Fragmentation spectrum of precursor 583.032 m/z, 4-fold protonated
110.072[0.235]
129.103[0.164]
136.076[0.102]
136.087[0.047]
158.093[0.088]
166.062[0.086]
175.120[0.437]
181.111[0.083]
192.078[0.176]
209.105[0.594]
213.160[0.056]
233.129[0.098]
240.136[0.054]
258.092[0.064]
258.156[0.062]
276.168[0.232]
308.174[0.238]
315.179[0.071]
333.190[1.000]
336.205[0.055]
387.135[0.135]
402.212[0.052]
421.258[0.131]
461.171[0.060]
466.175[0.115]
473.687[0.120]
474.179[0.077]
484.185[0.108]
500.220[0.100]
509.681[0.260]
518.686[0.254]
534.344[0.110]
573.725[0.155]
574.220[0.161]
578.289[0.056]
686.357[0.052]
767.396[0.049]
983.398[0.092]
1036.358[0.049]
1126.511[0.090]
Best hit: AHVLIHTGEKPYPC[+57.0215]EIC[+47.9847]GTR, probability 0.90
Mods: carbamidomethylation on C14 and trioxidation on C17
Molecular formula: C99H157N29O32S2
Share of listed intensity explained: 68%
From protein: B-cell lymphoma 6 protein (BCL6, P41182)
Species: Homo sapiens
Measured neutral mass: 2328.099 Da
Identified fragments:
110.072: immonium H
136.076: immonium Y
158.093: y1-NH3+
175.120: y1+
181.111: a2+
209.105: b2+
213.160: int. VL
258.092: int. PC[+57.0215]
258.156: b7+++
276.168: y2+
308.174: b3+
315.179: y3-H2O+
333.190: y3+
336.205: b6++
387.135: int. PC[+57.0215]E
421.258: b4+
466.175: y4-H2O+
484.185: y4+
500.220: int. PC[+57.0215]EI
534.344: b5+
578.289: b15+++
983.398: y8+

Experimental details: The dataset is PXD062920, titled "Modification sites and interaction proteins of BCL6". Material from Homo sapiens was analysed. Sample conditions: material: BCL6 immunocomplex gel band; extract: BCL6 immunoprecipitation, in-gel trypsin digest; treatment: bait: BCL6. Proteolysis: trypsin. Fragmentation by HCD; spectra measured on Orbitrap Fusion Lumos.